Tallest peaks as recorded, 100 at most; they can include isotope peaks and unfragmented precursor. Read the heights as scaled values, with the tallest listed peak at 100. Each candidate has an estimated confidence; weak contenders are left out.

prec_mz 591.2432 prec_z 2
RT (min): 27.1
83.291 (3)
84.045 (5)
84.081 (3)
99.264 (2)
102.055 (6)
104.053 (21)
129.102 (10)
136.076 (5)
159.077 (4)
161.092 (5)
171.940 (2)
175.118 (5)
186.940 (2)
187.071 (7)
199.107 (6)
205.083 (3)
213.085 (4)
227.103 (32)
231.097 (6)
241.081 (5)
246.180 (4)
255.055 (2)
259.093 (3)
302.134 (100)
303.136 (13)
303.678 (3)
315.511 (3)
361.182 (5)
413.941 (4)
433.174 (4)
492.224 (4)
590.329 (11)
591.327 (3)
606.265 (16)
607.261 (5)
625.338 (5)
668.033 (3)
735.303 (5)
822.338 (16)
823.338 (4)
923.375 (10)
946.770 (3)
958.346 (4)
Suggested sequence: EETSENMGER, firm
Mods: none
Molecular formula: C44H72N14O22S
Monoisotopic mass: 1180.4666 Da
Error: +4.4 ppm
Intensity explained: 31%
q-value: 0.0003
Precursor neutral mass: 1180.472 Da
Order taken from the database: G8-E9
Annotated peaks: 175.118 -> y1 +R, 361.182 -> y3 +GE, 492.224 -> y4 +M, 606.265 -> y5 +N, 735.303 -> y6 +E, 822.338 -> y7 +S, 923.375 -> y8 +T, 259.093 -> b2 +EE, 241.081 -> b2-H2O, 102.055 -> a1, 231.097 -> a2, 84.045 -> Imm-E-H2O, 104.053 -> Imm-M, 823.338 -> y7 isotope

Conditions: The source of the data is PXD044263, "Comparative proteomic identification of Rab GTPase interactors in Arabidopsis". Organism of origin: Arabidopsis thaliana. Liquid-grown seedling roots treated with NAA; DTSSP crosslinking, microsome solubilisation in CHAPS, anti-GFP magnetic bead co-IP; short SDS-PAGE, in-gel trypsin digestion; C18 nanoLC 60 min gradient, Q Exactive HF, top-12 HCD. Conditions of this sample: strain: Col-0; material: roots; treatment: naphthyl acetic acid; dose: 5 µM; time: 3 days after treatment (17 days growth); medium: 0.3x Murashige and Skoog, 1% sucrose, liquid; extract: anti-GFP co-immunoprecipitation of crosslinked microsomes. Proteins were digested with trypsin.